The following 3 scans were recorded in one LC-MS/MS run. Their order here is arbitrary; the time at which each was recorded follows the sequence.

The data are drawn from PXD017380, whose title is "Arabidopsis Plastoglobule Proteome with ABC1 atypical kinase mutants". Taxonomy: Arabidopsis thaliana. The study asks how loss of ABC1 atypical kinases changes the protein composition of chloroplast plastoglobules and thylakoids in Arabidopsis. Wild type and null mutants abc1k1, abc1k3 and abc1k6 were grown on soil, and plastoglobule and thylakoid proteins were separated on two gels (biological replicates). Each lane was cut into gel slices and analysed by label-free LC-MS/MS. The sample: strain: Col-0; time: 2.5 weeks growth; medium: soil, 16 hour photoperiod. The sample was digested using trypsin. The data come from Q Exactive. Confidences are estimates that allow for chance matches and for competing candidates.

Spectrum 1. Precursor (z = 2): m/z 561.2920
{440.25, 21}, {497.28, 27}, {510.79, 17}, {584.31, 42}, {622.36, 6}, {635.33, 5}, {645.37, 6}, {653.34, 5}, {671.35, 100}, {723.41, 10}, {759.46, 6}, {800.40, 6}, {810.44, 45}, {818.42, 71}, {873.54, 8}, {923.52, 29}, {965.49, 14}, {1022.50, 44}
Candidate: VGFFSSGPPAR
Confidence: firm, 99%
Alternatives: none
Peak labels: y5 at 497.28; y6 at 584.31; y7-H2O at 653.34; y7 at 671.35; y8-H2O at 800.40; y8 at 818.42; y9 at 965.49; y10 at 1022.50
Recorded at 31.7 min

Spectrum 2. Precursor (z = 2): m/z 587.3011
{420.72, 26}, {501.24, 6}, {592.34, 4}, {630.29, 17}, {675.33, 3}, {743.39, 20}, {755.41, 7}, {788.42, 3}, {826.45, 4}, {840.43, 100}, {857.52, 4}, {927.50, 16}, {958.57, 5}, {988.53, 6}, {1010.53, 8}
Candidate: YGIPLEYYR
Confidence: firm, 99%
Alternatives: none
Peak labels: y6(2+) at 420.72; y3 at 501.24; y4 at 630.29; y6 at 840.43; y8 at 1010.53
Recorded at 35.2 min

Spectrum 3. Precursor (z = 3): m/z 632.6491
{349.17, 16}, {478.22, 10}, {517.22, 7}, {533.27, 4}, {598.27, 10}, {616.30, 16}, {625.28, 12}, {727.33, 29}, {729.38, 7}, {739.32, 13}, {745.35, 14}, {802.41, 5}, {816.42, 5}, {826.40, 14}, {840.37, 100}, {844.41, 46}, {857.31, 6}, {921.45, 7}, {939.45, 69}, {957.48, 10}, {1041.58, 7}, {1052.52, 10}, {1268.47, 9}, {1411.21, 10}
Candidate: DLKEDGSVLVTNFESDK
Confidence: firm, 99%
Alternatives: none
Peak labels: y3 at 349.17; y4 at 478.22; y5 at 625.28; b7-H2O at 727.33; y6 at 739.32; b7 at 745.35; a8 at 816.42; b8-H2O at 826.40; y7 at 840.37; b8 at 844.41; y8 at 939.45; b9 at 957.48; y9 at 1052.52
Recorded at 36.2 min